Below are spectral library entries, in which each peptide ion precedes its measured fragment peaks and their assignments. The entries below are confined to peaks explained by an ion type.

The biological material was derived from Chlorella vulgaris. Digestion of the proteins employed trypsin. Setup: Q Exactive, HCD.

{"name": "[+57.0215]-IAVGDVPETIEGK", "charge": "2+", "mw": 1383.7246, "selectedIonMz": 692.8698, "ms2": [[102.055,110,"immonium E"],[129.102,297,"y1-H2O"],[130.087,117,"y1-NH3"],[143.118,1000,"a1"],[147.113,150,"y1"],[171.113,56,"b1"],[187.144,33,"int. TI-CO"],[197.128,72,"int. VP"],[204.135,71,"y2"],[214.155,396,"a2"],[215.138,33,"int. TI"],[227.102,70,"int. PE"],[228.134,83,"int. AVG"],[242.150,487,"b2"],[310.140,56,"int. PET-H2O"],[328.150,33,"int. PET"],[333.178,51,"y3"],[513.263,54,"b5"],[570.276,54,"int. PETIE"],[755.393,68,"y7-H2O"],[773.404,238,"y7"],[872.463,59,"y8"],[1044.524,130,"y10"],[1143.589,135,"y11"],[1214.604,65,"y12"]]}
How sure: highly likely, 85%

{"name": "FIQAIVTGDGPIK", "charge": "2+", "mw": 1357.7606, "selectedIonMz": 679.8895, "ms2": [[101.071,343,"immonium Q"],[120.081,1000,"immonium F"],[129.102,352,"y1-H2O"],[130.086,146,"y1-NH3"],[147.113,308,"y1"],[233.165,407,"a2"],[261.159,114,"b2"],[313.186,198,"int. IQA"],[389.219,112,"b3"],[414.271,311,"y4"],[460.255,125,"b4"],[540.805,171,"y11-H2O 2+"],[586.321,139,"y6"],[687.365,285,"y7"],[786.435,299,"y8"],[899.525,172,"y9"],[970.560,183,"y10"],[1081.580,87,"b11-H2O"],[1098.608,122,"y11"]]}
How sure: almost certain, 99%